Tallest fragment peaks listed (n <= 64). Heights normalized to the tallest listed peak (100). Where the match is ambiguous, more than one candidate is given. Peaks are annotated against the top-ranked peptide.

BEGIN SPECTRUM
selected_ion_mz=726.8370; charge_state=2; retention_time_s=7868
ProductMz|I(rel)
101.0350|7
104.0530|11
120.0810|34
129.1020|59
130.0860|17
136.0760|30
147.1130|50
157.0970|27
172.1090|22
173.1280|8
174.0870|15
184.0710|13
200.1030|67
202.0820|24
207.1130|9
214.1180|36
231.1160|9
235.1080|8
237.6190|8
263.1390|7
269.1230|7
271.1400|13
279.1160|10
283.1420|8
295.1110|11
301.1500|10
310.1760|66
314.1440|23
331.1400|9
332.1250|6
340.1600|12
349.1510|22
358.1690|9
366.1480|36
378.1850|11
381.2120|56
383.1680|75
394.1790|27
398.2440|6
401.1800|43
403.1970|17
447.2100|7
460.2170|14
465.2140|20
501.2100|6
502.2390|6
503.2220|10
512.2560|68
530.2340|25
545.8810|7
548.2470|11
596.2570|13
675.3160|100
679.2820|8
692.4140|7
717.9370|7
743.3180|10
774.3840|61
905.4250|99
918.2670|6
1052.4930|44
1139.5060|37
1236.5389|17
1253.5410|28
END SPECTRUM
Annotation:
- y(1), 147.1130
- y(2), 310.1760
- y(3), 381.2120
- y(4), 512.2560
- y(5), 675.3160
- y(6), 774.3840
- y(7), 905.4250
- y(8), 1052.4930
- b(1), 101.0350
- b(2), 200.1030
- b(3), 314.1440
- b(4), 401.1800
- b(5), 548.2470
- b(6), 679.2820
- y(1)-18, 129.1020
- y(1)-17, 130.0860
- y(10)-17, 1236.5389
- b(4)-18, 383.1680
- b(5)-18, 530.2340
- a(2), 172.1090
- int(NS-28), 174.0870
- int(NS-18), 184.0710
- int(NS), 202.0820
- int(SF-28), 207.1130
- int(VN), 214.1180
- int(MV), 231.1160
- int(SF), 235.1080
- int(VY), 263.1390
- int(FM), 279.1160
- int(VNS-18), 283.1420
- int(YM), 295.1110
- int(VNS), 301.1500
- int(NSF-18), 331.1400
- int(NSF), 349.1510
- int(SFM), 366.1480
- int(FMV), 378.1850
- int(MVY), 394.1790
- int(SFMV), 465.2140
- M immonium, 104.0530
- F immonium, 120.0810
- Y immonium, 136.0760
Proposed sequence: [Carbamyl]-GVNSFMVYMAYK [0.90]
Formula: C66H97N15O18S2
Precursor error: +1.2 ppm
Matched intensity: 83%
Cleavages seen: 11 of 11
Protein match: Dihydropyrimidinase-related protein 3 (Dpysl3, Q62952)
Residues: 160-171
Order not shown by the fragments: none

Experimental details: Derived from Rattus norvegicus. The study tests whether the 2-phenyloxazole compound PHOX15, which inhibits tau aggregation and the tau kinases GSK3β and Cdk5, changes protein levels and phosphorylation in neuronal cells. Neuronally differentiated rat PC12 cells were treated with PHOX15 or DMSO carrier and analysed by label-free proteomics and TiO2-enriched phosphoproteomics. The digest was prepared with trypsin. Spectra were acquired on Q Exactive.